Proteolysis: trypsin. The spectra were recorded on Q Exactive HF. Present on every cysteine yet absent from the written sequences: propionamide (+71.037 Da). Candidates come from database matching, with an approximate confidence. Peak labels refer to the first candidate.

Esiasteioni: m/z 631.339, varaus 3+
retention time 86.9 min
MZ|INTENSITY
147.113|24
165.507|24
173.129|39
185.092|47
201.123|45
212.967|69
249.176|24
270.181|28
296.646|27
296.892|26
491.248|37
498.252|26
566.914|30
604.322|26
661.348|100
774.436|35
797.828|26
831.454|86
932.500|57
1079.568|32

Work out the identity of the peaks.
147.113	y1
491.248	y4
604.322	y5
661.348	y6
774.436	y7
831.454	y8
932.500	y9
1079.568	y10
185.092	b2
270.181	a3
173.129	SL-28 internal
201.123	SL internal

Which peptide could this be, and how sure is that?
{"[Acetyl]-AALDSLSLFTGLGLSEQK": 0.99}

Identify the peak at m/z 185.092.
m/z 185.092 is b2: the first 2 residues (AA), charge 1+.

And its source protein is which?
Glutamine--tRNA ligase (QARS1, Q3MHH4), residues 2 to 19.